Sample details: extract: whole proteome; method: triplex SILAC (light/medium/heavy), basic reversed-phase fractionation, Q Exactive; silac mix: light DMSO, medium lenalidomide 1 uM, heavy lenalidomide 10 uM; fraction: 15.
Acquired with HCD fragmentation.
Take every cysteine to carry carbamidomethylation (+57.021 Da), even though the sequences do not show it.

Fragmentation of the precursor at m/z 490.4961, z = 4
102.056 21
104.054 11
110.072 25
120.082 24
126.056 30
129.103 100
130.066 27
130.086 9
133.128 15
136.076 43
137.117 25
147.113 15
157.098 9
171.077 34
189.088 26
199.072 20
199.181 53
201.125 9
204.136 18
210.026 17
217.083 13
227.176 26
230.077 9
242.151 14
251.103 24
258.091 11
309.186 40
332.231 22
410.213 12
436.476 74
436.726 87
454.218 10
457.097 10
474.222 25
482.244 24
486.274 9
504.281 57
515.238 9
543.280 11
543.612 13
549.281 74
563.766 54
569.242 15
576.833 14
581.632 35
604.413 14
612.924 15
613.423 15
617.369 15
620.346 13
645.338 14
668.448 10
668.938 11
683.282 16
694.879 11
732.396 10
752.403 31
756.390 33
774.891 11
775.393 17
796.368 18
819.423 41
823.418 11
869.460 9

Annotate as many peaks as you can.
147.113 y1+ +K | 204.136 y2+ +G | 332.231 y3+ +K | 504.281 y5+ +GD | 617.369 y6+ +I | 309.186 y6++ | 732.396 y7+ +D | 819.423 y8+ +S | 410.213 y8++ | 645.338 y12++ | 694.879 y13++ +V | 774.891 y14++ +C | 823.418 y15++ +P | 549.281 y15+++ | 581.632 y16+++ +P | 436.476 y16++++ | 217.083 b2+ +ES | 129.103 y1-H2O+ | 130.086 y1-NH3+ | 486.274 y5-H2O+ | 199.072 b2-H2O+ | 102.056 a1+ | 189.088 a2+ | 569.242 int PPCVD | 683.282 int PPCVDN | 436.726 y16++++ iso1 | 775.393 y14++ iso1

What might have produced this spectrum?
ESPPCVDNLKSDIGDKGK (confidence 0.99)